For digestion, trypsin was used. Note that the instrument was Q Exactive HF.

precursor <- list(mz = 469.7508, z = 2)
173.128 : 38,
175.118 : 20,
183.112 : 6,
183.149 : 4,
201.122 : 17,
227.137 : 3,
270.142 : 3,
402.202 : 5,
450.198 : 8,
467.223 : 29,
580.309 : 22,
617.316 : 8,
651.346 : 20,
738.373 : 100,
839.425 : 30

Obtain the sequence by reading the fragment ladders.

The neutral mass of the precursor (m/z 469.7508, 2+) is 937.487 Da.

The y ladder begins at 19.018 (water plus a proton) and is read from the C-terminus:
y1 175.118: +156.100 = R
y3 467.223: +292.105 = tentatively E + Y, order unknown
y4 580.309: +113.086 = L/I
y5 651.346: +71.037 = A
y6 738.373: +87.027 = S
y7 839.425: +101.052 = T
From the last y ion to the whole peptide (MH+): 99.07 = V

What the steps support is VTSAL(292.105 Da)R; they leave the rest open. L = Leu or Ile.

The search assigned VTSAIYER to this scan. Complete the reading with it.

292.105 = YE (calculated 292.106)
The peptide's calculated mass is 937.487 Da.

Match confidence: very strong
Identified fragments:
173.128	a2
175.118	y1
183.112	b2-H2O
201.122	b2
270.142	b3-H2O
450.198	y3-NH3
467.223	y3
580.309	y4
651.346	y5
738.373	y6
839.425	y7